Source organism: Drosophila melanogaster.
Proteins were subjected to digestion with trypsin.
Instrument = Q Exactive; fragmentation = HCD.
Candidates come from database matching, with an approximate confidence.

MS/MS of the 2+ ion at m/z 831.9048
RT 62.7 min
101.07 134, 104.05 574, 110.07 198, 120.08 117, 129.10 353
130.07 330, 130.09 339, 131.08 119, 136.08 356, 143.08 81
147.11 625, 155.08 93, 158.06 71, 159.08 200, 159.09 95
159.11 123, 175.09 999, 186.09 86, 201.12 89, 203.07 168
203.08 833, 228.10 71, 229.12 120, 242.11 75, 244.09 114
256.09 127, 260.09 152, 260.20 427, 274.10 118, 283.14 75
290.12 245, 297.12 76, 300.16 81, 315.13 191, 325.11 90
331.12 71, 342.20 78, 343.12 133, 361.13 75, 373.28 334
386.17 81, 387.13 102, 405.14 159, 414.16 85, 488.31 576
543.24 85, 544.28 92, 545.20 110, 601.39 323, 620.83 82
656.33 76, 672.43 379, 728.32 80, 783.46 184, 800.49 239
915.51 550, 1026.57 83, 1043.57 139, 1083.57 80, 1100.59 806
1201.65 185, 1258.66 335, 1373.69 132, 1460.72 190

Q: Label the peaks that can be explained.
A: 147.11 y1, 260.20 y2, 373.28 y3, 488.31 y4, 601.39 y5, 672.43 y6, 800.49 y7, 915.51 y8, 1043.57 y9, 1100.59 y10, 1201.65 y11, 1258.66 y12, 1373.69 y13, 1460.72 y14, 203.08 b2, 290.12 b3, 405.14 b4, 129.10 y1-H2O, 130.09 y1-NH3, 783.46 y7-NH3, 1083.57 y10-NH3, 620.83 y12-H2O++, 387.13 b4-H2O, 545.20 b6-H2O, 175.09 a2, 131.08 int(AS-CO), 159.08 int(AS), 186.09 int(GQ), 201.12 int(LD-CO), 203.07 int(SD), 229.12 int(LD), 244.09 int(QD), 256.09 int(ASD-H2O), 260.09 int(SDG), 274.10 int(ASD), 300.16 int(ALD), 315.13 int(DQA), 331.12 int(ASDG), 342.20 int(LDL), 101.07 Imm-Q, 104.05 Imm-M

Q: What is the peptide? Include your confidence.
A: MASDGTGQDQALDLLK - 0.99

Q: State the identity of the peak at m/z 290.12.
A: The ion observed at m/z 290.12 is b3. It represents the first 3 residues (MAS), charge 1+.

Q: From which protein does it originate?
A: Transcription elongation factor S-II (TfIIS, P20232), residues 17 to 32.

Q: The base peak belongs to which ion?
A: The m/z 175.09 peak is a2, meaning the first 2 residues (MA), charge 1+, minus CO.